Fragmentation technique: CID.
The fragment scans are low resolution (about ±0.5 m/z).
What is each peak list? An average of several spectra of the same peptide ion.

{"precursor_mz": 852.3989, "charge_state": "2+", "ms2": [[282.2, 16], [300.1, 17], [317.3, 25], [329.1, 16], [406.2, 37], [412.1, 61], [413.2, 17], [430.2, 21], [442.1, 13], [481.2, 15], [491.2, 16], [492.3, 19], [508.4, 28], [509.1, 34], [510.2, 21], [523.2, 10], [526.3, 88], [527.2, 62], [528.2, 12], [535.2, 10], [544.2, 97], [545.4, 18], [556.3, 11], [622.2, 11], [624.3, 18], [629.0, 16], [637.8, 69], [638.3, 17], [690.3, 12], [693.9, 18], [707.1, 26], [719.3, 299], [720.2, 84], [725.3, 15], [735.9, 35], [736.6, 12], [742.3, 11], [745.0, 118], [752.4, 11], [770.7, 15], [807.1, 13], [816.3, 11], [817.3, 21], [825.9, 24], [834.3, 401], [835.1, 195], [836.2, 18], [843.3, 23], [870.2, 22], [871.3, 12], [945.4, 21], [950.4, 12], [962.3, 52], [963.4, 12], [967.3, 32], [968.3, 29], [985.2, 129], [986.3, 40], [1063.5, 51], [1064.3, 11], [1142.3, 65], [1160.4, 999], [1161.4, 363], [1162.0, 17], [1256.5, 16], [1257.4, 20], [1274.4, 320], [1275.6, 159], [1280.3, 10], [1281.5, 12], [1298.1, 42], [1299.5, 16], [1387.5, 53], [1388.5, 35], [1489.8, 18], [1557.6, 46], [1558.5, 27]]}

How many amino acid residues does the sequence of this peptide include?
Peptide length = 15 residues.

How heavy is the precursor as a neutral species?
1702.783 Da, which is the difference m/z − 1.00728 multiplied by 2.

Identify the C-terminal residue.
Lysine, written K.

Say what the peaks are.
406.2,y3
412.1,b4-H2O
430.2,b4
526.3,b5-H2O
544.2,b5
637.8,y11²⁺
719.3,y6
720.2,y6 M+1
735.9,y13-H2O²⁺
745.0,y13²⁺
817.3,y7-NH3
834.3,y7
843.3,parent-H2O²⁺
870.2,b8
871.3,b8 M+1
945.4,y8-NH3
962.3,y8
963.4,y8 M+1
967.3,b9-H2O
985.2,b9
986.3,b9 M+1
1063.5,y9
1142.3,y10-H2O
1160.4,y10
1161.4,y10 M+1
1257.4,y11-NH3
1274.4,y11
1275.6,y11 M+1
1387.5,y12
1388.5,y12 M+1
1557.6,b14
1558.5,b14 M+1

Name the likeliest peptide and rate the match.
SQTLNPTQDPSEC(+57.02)VK
Reliability: high